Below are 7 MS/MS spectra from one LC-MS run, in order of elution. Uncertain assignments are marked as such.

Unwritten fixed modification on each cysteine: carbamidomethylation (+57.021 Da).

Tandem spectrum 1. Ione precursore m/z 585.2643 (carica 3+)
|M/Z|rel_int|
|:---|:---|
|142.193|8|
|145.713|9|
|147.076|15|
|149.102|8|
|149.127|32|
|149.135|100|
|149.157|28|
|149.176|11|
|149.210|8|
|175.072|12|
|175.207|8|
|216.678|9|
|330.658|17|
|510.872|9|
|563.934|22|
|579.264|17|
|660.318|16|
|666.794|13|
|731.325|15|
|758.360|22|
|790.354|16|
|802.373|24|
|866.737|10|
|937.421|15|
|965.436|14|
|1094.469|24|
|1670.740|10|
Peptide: SSTSRPDAYEHTQM[+15.9949]K
Certainty: 90%
Also possible: nothing close
Measured neutral mass: 1752.771 Da
Marked peaks: 147.076 a2, 175.072 b2, 330.658 y5++, 563.934 parent-CH4SO+++, 579.264 parent-H2O+++, 660.318 y5, 666.794 b12++, 731.325 b7, 758.360 y13-CH4SO++, 790.354 y13++, 802.373 b8, 965.436 b9, 1094.469 b10

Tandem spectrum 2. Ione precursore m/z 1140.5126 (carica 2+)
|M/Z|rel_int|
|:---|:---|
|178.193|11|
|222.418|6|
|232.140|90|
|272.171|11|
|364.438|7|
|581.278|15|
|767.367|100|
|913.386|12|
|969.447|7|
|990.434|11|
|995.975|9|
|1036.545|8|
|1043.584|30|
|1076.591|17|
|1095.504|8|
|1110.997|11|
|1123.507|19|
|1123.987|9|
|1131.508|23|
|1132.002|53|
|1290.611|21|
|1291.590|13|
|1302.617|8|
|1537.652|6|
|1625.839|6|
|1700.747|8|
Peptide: CEAVTADSRPHSPQYPHDGR
Certainty: 90%
Also possible: nothing close
Measured neutral mass: 2279.011 Da
Marked peaks: 232.140 y2, 581.278 y5, 767.367 y13++, 969.447 y8, 990.434 b9, 995.975 y18++, 1131.508 parent-H2O++, 1132.002 parent-NH3++

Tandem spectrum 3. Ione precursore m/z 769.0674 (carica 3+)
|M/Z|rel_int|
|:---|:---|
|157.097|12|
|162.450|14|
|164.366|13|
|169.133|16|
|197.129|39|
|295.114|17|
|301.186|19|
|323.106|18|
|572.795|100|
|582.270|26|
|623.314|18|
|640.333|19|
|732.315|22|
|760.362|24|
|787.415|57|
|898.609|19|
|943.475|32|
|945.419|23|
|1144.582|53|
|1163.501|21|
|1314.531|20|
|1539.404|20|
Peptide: VPVNWSHVNKPPYPALGGNMK
Certainty: 60%
Also possible: none of these (prob. 40%)
Measured neutral mass: 2304.180 Da
Marked peaks: 169.133 a2, 197.129 b2, 572.795 y11++, 787.415 y8, 1144.582 y11

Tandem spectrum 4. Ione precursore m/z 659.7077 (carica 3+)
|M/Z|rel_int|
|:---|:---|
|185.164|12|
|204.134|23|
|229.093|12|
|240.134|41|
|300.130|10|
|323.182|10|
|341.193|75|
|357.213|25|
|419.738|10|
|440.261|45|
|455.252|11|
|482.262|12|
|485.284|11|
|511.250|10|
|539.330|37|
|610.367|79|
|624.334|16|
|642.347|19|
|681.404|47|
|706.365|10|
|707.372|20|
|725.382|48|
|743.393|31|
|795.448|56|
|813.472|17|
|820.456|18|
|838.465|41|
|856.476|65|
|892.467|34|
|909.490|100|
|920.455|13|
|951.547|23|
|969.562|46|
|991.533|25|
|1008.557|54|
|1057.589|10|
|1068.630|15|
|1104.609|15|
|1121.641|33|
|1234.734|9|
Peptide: EKVGDITILVNNAAVVHGK
Certainty: 99%
Also possible: nothing close
Measured neutral mass: 1976.101 Da
Marked peaks: 204.134 y2, 229.093 internal NN, 240.134 b2-H2O, 300.130 internal NNA, 323.182 y3-H2O, 341.193 y3, 357.213 b3, 419.738 b8-H2O++, 440.261 y4, 455.252 y9++, 485.284 b9++, 511.250 b5-H2O, 539.330 y5, 610.367 y6, 624.334 b6-H2O, 642.347 b6, 681.404 y7, 725.382 b7-H2O, 743.393 b7, 795.448 y8, 838.465 b8-H2O, 856.476 b8, 892.467 y9-NH3, 909.490 y9, 951.547 b9-H2O, 969.562 b9, 991.533 y10-NH3, 1008.557 y10, 1068.630 b10, 1104.609 y11-NH3, 1121.641 y11, 1234.734 y12

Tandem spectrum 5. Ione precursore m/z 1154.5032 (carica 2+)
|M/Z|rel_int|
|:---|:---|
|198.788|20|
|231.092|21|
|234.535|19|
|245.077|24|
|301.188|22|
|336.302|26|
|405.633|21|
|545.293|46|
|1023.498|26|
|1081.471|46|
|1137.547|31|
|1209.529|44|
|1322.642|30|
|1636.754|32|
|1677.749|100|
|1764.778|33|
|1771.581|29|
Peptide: GEDELSPEEIQMFEQENQR
Certainty: 90%
Also possible: nothing close
Measured neutral mass: 2306.992 Da
Marked peaks: 245.077 internal ED, 1081.471 y8, 1209.529 y9, 1677.749 y13, 1764.778 y14

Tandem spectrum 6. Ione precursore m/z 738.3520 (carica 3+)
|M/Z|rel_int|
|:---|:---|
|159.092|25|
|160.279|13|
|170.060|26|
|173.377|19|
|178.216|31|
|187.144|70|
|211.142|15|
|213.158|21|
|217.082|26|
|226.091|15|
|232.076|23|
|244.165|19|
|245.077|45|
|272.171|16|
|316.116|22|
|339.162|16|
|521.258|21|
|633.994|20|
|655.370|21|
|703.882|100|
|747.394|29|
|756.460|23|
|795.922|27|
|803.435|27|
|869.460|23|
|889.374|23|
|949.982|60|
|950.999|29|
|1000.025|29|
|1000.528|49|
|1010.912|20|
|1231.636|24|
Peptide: DEACFPSPGAGALHWELLSR
Certainty: 90%
Also possible: nothing close
Measured neutral mass: 2212.034 Da
Marked peaks: 159.092 imm W, 217.082 a2, 245.077 b2, 316.116 b3, 703.882 y13++, 747.394 y14++, 795.922 y15++, 803.435 y6, 869.460 y16++

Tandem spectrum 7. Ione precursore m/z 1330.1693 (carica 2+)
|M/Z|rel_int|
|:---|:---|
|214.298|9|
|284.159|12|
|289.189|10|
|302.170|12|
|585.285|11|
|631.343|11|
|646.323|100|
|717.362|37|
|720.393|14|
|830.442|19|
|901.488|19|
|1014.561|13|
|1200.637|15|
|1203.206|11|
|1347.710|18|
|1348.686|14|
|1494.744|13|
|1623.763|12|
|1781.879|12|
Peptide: TSLYLAASASAEFFADIALAPMEAAK
Certainty: 90%
Also possible: nothing close
Measured neutral mass: 2658.324 Da
Marked peaks: 284.159 b3-H2O, 289.189 y3, 302.170 b3, 631.343 b6-H2O, 646.323 y6, 717.362 y7, 720.393 b7, 830.442 y8, 901.488 y9, 1014.561 y10, 1200.637 y12, 1347.710 y13, 1494.744 y14, 1781.879 y17

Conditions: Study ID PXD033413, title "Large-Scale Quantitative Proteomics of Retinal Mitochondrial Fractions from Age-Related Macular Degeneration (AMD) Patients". Species of origin: Homo sapiens. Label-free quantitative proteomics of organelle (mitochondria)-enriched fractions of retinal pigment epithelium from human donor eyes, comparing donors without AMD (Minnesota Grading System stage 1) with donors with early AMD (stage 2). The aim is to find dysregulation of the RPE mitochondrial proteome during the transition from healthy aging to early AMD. Sample conditions: material: retinal pigment epithelium, organelle-enriched fraction; clinical group: no AMD (Minnesota Grading System stage 1). Proteolysis: trypsin. Source instrument: Orbitrap Fusion Lumos.